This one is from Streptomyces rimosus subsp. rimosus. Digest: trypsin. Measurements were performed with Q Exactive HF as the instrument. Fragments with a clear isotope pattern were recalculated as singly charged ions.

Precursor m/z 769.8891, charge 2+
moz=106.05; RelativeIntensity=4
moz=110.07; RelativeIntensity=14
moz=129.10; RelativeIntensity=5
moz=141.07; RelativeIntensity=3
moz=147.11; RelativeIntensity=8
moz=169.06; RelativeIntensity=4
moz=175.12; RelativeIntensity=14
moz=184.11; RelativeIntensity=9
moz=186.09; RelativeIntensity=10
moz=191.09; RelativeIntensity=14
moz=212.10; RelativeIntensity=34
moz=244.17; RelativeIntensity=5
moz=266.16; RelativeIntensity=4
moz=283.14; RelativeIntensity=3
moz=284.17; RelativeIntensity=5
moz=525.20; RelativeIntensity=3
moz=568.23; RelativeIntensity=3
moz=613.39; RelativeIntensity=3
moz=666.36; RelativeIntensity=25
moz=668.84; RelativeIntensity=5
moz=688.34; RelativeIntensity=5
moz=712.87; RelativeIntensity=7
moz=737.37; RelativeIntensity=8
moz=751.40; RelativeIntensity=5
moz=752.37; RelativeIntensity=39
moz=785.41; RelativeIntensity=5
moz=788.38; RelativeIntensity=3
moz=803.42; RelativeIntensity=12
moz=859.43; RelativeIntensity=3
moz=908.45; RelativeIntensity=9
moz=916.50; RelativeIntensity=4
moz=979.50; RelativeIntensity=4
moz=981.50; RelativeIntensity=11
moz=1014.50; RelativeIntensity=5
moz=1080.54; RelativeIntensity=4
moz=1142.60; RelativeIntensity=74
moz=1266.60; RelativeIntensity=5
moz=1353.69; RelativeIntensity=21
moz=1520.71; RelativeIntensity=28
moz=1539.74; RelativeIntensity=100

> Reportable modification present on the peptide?
No modifications to list.

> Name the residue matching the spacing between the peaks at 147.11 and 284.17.
Gap 137.06: histidine (H), residue mass 137.06.

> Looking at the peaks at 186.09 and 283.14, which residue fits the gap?
Spacing 97.05 -> proline (P), residue mass 97.05.

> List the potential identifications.
ANPNPEIHPDVAHK
Confidence: 99%

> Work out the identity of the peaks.
1142.60 → y10+
666.36 → y6+
1353.69 → y12+
110.07 → imm. H
803.42 → y7+
186.09 → b2+
147.11 → y1+
284.17 → y2+
129.10 → y1-H2O+
668.84 → y12-NH3++
785.41 → y7-H2O+
916.50 → y8+
169.06 → b2-NH3+
266.16 → y2-H2O+
283.14 → b3+

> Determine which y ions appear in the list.
y1, y2, y6, y7, y8, y10 and y12.

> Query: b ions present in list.
b2 and b3.

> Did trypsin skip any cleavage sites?
None.